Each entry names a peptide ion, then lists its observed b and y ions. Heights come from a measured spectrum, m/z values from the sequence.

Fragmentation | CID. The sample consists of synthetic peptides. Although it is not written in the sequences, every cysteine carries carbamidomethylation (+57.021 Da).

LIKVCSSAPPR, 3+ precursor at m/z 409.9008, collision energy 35
175.119 : 20 (y1)
185.116 : 120 (y3^2)
220.634 : 30 (y4^2)
227.175 : 180 (b2)
227.673 : 30 (b4^2)
264.150 : 20 (y5^2)
272.172 : 50 (y2)
307.688 : 70 (b5^2)
351.204 : 90 (b6^2)
369.224 : 779 (y3)
387.682 : 10 (y7^2)
394.720 : 100 (b7^2)
430.239 : 200 (b8^2)
437.216 : 20 (y8^2)
440.262 : 240 (y4)
454.339 : 10 (b4)
478.765 : 10 (b9^2)
501.263 : 999 (y9^2)
527.294 : 110 (y5)
557.805 : 360 (y10^2)
614.326 : 70 (y6)
701.401 : 30 (b6)
788.433 : 30 (b7)
859.471 : 30 (b8)

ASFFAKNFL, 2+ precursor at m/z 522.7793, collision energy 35
159.076 : 20 (b2)
261.158 : 10 (y4^2)
279.170 : 80 (y2)
306.145 : 70 (b3)
393.213 : 40 (y3)
443.745 : 999 (y7^2)
453.213 : 150 (b4)
457.232 : 190 (b8^2)
487.261 : 30 (y8^2)
592.345 : 519 (y5)
652.345 : 50 (b6)
739.414 : 490 (y6)
766.388 : 160 (b7)
886.482 : 190 (y7)
913.457 : 569 (b8)

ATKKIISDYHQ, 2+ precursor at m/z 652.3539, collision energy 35
284.135 : 75 (y2)
301.187 : 224 (b3)
429.282 : 119 (b4)
438.217 : 15 (y7^2)
447.199 : 447 (y3)
502.264 : 45 (y8^2)
542.366 : 164 (b5)
562.226 : 119 (y4)
566.311 : 119 (y9^2)
579.319 : 999 (b10^2)
616.835 : 75 (y10^2)
742.482 : 45 (b7)
762.342 : 253 (y6)
857.509 : 537 (b8)
875.426 : 268 (y7)
1003.521 : 149 (y8)
1020.572 : 104 (b9)
1157.631 : 104 (b10)

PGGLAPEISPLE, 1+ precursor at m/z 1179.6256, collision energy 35
358.197 : 50 (y3)
396.224 : 90 (b5)
445.229 : 80 (y4)
558.313 : 30 (y5)
622.320 : 200 (b7)
735.404 : 480 (b8)
784.409 : 999 (y7)
822.436 : 679 (b9)
855.446 : 190 (y8)
919.488 : 50 (b10)
968.530 : 30 (y9)
1025.551 : 90 (y10)
1032.572 : 410 (b11)
1082.573 : 40 (y11)

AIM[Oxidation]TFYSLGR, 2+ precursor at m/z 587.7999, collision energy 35
175.119 : 10 (y1)
185.128 : 30 (b2)
232.140 : 120 (y2)
332.164 : 180 (b3)
345.224 : 110 (y3)
371.698 : 30 (y6^2)
432.257 : 340 (y4)
433.212 : 130 (b4)
495.739 : 979 (y8^2)
552.281 : 140 (y9^2)
580.280 : 160 (b5)
595.320 : 999 (y5)
742.388 : 250 (y6)
743.343 : 200 (b6)
830.375 : 50 (b7)
843.436 : 440 (y7)
943.459 : 50 (b8)
990.471 : 250 (y8)
1000.481 : 40 (b9)

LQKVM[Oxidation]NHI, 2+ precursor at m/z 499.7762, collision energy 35
242.150 : 328 (b2)
269.161 : 30 (y2)
370.245 : 119 (b3)
379.205 : 149 (y6^2)
383.204 : 60 (y3)
434.229 : 477 (b7^2)
443.234 : 999 (y7^2)
469.313 : 164 (b4)
530.239 : 119 (y4)
616.349 : 45 (b5)
629.308 : 328 (y5)
730.392 : 45 (b6)
757.403 : 686 (y6)
867.451 : 30 (b7)

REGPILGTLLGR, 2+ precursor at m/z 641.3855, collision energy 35
232.140 : 50 (y2)
286.151 : 200 (b2)
333.700 : 20 (b6^2)
343.172 : 70 (b3)
345.224 : 70 (y3)
362.211 : 10 (b7^2)
412.735 : 60 (b8^2)
440.225 : 20 (b4)
458.309 : 110 (y4)
469.277 : 20 (b9^2)
470.303 : 20 (y9^2)
498.814 : 20 (y10^2)
525.819 : 150 (b10^2)
553.309 : 290 (b5)
554.330 : 100 (b11^2)
559.356 : 60 (y5)
563.335 : 10 (y11^2)
616.378 : 370 (y6)
666.393 : 350 (b6)
723.415 : 130 (b7)
729.462 : 240 (y7)
824.462 : 340 (b8)
842.546 : 50 (y8)
937.547 : 619 (b9)
939.599 : 300 (y9)
996.620 : 999 (y10)
1050.631 : 390 (b10)
1107.652 : 619 (b11)
1125.663 : 789 (y11)

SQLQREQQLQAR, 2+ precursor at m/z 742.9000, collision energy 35
216.098 : 151 (b2)
246.156 : 128 (y2)
329.182 : 151 (b3)
374.215 : 256 (y3)
435.725 : 46 (b7^2)
436.733 : 12 (y7^2)
457.241 : 46 (b4)
487.299 : 418 (y4)
499.754 : 174 (b8^2)
514.783 : 163 (y8^2)
556.296 : 81 (b9^2)
578.813 : 139 (y9^2)
613.342 : 511 (b5)
615.357 : 441 (y5)
620.326 : 58 (b10^2)
635.355 : 244 (y10^2)
655.844 : 93 (b11^2)
699.384 : 197 (y11^2)
870.443 : 383 (b7)
872.458 : 999 (y7)
998.501 : 546 (b8)
1028.560 : 35 (y8)
1111.585 : 697 (b9)
1239.644 : 407 (b10)
1269.702 : 12 (y10)
1310.681 : 616 (b11)